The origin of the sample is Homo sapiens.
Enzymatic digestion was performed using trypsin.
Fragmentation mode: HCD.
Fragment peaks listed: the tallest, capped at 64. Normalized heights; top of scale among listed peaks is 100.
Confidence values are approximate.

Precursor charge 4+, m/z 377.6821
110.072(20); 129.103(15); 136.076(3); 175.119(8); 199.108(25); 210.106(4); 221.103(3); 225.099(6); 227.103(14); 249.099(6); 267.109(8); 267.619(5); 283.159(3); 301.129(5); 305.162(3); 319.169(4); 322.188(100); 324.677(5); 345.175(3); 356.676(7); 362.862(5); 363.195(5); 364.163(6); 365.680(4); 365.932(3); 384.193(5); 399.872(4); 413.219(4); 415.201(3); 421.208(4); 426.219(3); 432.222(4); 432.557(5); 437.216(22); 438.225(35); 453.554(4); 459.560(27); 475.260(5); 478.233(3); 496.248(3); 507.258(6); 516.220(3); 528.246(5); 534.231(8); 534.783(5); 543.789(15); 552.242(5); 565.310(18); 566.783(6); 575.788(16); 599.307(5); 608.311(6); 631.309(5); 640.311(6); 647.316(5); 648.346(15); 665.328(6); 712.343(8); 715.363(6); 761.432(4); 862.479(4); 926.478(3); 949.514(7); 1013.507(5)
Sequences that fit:
* MPEHSTLM(ox)KDFR, very high, 99%
Modifications: oxidation on M8; Elemental formula: C64H102N18O20S2; Bond coverage: 11 of 11; Source protein: Cyclin-dependent kinase 8 (CDK8, P49336); Residues: 273-284; Precursor neutral mass: 1506.699 Da; Order not fixed by the main ion series: none
Interpreted peaks:
110.072 → H immonium
175.119 → y1
199.108 → PE-CO internal
210.106 → y3-H2O^2
225.099 → HS internal
227.103 → PE internal
249.099 → EH-H2O internal
267.109 → EH internal
283.159 → y4^2
305.162 → y2-NH3
322.188 → y2
324.677 → y5-CH4SO^2
356.676 → y5^2
364.163 → PEH internal
384.193 → y9^3
413.219 → y6^2
437.216 → y3
459.560 → y11^3
475.260 → y8-CH4SO^2
507.258 → y8^2
543.789 → y9-CH4SO^2
552.242 → PEHST internal
565.310 → y4
566.783 → y9-H2O^2
575.788 → y9^2
608.311 → y10-CH4SO^2
631.309 → y10-H2O^2
640.311 → y10^2
648.346 → y5-CH4SO
665.328 → PEHSTL internal
712.343 → y5
761.432 → y6-CH4SO
862.479 → y7-CH4SO
926.478 → y7
949.514 → y8-CH4SO
1013.507 → y8